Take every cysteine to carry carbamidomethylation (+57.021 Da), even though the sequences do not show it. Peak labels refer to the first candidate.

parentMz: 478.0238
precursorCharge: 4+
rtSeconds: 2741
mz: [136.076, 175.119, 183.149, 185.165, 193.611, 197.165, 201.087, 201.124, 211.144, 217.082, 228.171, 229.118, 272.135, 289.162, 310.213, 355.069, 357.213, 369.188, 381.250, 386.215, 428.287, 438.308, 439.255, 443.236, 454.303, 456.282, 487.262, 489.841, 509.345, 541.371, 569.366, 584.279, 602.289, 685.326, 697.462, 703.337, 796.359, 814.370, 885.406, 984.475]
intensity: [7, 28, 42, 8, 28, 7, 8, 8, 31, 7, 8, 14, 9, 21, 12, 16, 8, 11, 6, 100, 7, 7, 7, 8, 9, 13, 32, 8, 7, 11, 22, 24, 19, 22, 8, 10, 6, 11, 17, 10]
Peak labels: 175.119 y1 | 289.162 y2 | 386.215 y3 | 193.611 y3(2+) | 487.262 y4 | 602.289 y5 | 703.337 y6 | 228.171 b2 | 357.213 b3 | 456.282 b4 | 569.366 b5 | 697.462 b6 | 454.303 b8(2+) | 272.135 y2-NH3 | 369.188 y3-NH3 | 584.279 y5-H2O | 685.326 y6-H2O | 814.370 y7-H2O | 885.406 y8-H2O | 984.475 y9-H2O | 211.144 b2-NH3 | 439.255 b4-NH3 | 428.287 a4 | 541.371 a5 | 201.087 internal AE | 201.124 internal VE-CO | 217.082 internal TD | 229.118 internal VE | 310.213 internal PLV | 381.250 internal PLVA | 438.308 internal VIKP
Rank 1: KVEVIKPLVAETDTPNR
ID confidence: secure, 99%
Molecular formula: C84H145N23O27
Theoretical neutral mass: 1908.0680 Da
Source protein: 3-hydroxy-3-methylglutaryl-coenzyme A reductase (HMGCR, P04035)
Position in protein: 396-412
Protein's organism: Homo sapiens
Neutral mass: 1908.066 Da

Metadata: Derived from Homo sapiens. Recorded for this sample: clinical group: histologically normal; time: fetal; material: ovary; extract: SDS-PAGE gel protein fractionation; method: gel fractionation, LTQ Orbitrap Velos; fraction: 03. Proteins were cut into peptides with trypsin. Peptides were fragmented with HCD.